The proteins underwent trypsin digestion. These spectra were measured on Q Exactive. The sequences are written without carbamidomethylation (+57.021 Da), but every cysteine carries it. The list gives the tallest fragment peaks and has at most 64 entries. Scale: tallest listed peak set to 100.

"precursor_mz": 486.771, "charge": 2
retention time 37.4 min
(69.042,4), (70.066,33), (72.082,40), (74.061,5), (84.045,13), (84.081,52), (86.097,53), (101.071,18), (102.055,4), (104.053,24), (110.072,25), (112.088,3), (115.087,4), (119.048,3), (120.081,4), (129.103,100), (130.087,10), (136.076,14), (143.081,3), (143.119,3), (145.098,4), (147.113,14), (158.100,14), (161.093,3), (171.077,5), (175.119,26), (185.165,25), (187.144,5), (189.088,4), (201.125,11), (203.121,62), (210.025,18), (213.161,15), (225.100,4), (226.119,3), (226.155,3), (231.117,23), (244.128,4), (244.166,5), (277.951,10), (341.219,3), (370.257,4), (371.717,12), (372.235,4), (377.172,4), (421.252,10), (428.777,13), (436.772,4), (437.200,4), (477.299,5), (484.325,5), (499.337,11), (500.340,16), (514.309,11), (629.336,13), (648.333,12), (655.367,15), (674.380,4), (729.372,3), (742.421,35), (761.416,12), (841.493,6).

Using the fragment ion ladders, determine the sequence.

Charge 2+ and m/z 486.771 put the neutral mass of the precursor at 971.527 Da.

y ladder as read from the C-terminus, with water plus a proton (19.018) as the base:
y1 147.113: +128.095 = K
y2 244.166: +97.053 = P
y4 514.309: +270.143 = tentatively N + R, order unknown
y5 629.336: +115.027 = D
y6 742.421: +113.085 = L/I
y7 841.493: +99.072 = V
Last y ion to whole peptide (MH+): 131.04 = M

b ladder (N-terminus first), start = proton (1.007):
b2 231.117: +230.110 = tentatively E + T, or M + V, order unknown
b 729.372: +498.255 = an unresolved gap
MH+ - H2O - last b ion: 225.15 = tentatively K + P, order unknown

The steps fix MVLD[270.143]PK, where a mass stands for residues that they leave open. Mass does not tell L from I, so L stands for either.

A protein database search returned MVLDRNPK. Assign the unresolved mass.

Gap 270.143 -> RN (270.144)
The peptide's calculated mass is 971.522 Da.

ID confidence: secure
Fragment annotation: 70.066 (P immonium); 72.082 (V immonium); 84.081 (K-NH3 immonium); 86.097 (L/I immonium); 104.053 (M immonium); 112.088 (R-NH3 immonium); 129.103 (y1-H2O); 130.087 (y1-NH3); 147.113 (y1); 185.165 (int VL-CO); 203.121 (a2); 213.161 (int VL); 226.155 (y2-H2O); 231.117 (b2); 244.166 (y2); 371.717 (y6²⁺); 421.252 (y7²⁺); 514.309 (y4); 629.336 (y5); 729.372 (b6); 742.421 (y6); 841.493 (y7)